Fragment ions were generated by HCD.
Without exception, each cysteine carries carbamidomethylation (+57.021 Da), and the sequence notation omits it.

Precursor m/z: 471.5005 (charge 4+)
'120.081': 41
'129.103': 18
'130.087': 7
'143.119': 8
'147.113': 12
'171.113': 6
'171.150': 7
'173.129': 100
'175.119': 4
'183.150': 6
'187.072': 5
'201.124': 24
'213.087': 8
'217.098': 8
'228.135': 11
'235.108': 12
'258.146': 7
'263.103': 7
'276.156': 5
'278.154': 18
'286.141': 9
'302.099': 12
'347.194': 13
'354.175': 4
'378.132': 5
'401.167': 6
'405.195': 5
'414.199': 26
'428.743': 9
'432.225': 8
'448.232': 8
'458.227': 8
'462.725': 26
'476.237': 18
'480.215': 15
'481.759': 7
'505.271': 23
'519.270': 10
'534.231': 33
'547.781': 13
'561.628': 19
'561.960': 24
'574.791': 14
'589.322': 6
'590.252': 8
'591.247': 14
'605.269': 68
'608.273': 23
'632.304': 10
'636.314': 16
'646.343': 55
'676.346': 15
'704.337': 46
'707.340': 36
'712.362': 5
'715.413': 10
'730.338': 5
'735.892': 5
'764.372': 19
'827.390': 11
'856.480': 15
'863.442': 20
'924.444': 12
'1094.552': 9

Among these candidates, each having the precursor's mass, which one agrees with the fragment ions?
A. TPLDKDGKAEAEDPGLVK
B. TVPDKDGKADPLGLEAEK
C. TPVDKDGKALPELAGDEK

The answer is B. Counting the matched b and y ions gives 1 for A, 13 for B and 4 for C.

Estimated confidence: 99%
Assigned peaks: y1-H2O 129.103 | y1-NH3 130.087 | y1 147.113 | a2 173.129 | b2 201.124 | y2-H2O 258.146 | y2 276.156 | y3 347.194 | y8^2 428.743 | b13^3 432.225 | y13^3 448.232 | y4-H2O 458.227 | y4 476.237 | y16^3 561.628 | y16^3 M+1 561.960 | y5 589.322 | y6 646.343 | y14^2 735.892 | y8 856.480